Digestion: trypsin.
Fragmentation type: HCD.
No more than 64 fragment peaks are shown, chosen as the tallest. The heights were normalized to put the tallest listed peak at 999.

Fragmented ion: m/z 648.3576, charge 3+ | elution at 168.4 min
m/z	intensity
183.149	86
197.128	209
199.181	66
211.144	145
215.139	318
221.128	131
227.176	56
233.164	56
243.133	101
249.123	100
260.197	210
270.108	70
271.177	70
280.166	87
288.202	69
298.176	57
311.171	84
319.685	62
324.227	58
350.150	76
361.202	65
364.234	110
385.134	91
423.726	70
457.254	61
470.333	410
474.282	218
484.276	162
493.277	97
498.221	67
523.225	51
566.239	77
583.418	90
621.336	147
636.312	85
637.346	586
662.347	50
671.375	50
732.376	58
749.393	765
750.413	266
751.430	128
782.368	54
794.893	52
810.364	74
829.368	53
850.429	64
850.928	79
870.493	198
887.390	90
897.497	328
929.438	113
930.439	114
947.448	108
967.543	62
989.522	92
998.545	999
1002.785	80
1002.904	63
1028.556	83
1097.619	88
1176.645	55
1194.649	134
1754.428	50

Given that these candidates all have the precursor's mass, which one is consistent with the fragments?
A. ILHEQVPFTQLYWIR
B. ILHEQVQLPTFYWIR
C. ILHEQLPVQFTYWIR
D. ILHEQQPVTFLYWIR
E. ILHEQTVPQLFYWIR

D (ILHEQQPVTFLYWIR).

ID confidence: 99%
Fragment annotation: 288.20 (y2), 474.28 (y3), 637.35 (y4), 897.50 (y6), 998.55 (y7), 1097.62 (y8), 227.18 (b2), 364.23 (b3), 493.28 (b4), 621.34 (b5), 311.17 (b5(2+)), 749.39 (b6), 423.73 (b7(2+)), 271.18 (y2-NH3), 457.25 (y3-NH3), 1176.65 (y9-H2O), 850.43 (y13-NH3(2+)), 1028.56 (b9-H2O), 199.18 (a2), 197.13 (internal PV), 221.13 (internal TF-CO), 249.12 (internal TF), 280.17 (internal PVT-H2O), 298.18 (internal PVT), 350.15 (internal YW), 523.23 (internal HEQQ), 850.93 (y13-NH3(2+) iso1)